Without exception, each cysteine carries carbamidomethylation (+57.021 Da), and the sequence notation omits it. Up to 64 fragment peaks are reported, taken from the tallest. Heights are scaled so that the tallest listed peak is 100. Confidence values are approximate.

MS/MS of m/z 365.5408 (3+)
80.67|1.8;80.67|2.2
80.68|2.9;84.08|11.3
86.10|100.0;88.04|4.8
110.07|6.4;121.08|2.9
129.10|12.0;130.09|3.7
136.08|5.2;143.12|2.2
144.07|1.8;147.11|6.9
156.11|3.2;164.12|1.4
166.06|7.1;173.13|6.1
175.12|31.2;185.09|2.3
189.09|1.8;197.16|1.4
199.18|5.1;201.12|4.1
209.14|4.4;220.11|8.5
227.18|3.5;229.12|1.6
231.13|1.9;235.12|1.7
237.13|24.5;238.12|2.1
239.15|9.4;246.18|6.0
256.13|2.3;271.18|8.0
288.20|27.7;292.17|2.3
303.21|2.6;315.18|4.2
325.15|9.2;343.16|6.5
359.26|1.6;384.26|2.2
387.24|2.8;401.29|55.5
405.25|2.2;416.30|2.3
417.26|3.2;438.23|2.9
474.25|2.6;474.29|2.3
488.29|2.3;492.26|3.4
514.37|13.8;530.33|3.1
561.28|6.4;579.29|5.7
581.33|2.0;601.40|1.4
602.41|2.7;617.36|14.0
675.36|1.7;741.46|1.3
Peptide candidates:
1. KYLTDDIVK - 0.99
Modified residues: none | Elemental formula: C50H83N11O16 | Error: -1.2 ppm | Explained intensity: 33% | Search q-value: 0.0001 | Neutral mass: 1093.601 Da | Stretches of unproven order: K1-Y2, T4-D5
Peak labels: 84.08 immonium K-NH3; 86.10 immonium L/I; 88.04 immonium D; 129.10 y(1)-H2O+; 130.09 y(1)-NH3+; 136.08 immonium Y; 147.11 y(1)+; 246.18 y(2)+; 292.17 b(2)+; 359.26 y(3)+; 387.24 b(3)-H2O+; 405.25 b(3)+; 474.29 y(4)+; 488.29 b(4)-H2O+

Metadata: The biological source of the sample is Schistosoma mansoni. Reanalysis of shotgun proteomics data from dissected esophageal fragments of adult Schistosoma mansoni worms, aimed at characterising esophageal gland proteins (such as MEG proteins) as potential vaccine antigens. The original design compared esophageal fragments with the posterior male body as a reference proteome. Sample conditions: material: esophageal fragment of adult worm; time: adult, 45 days after mouse infection. The digest was prepared with trypsin. Source instrument: Q Exactive HF.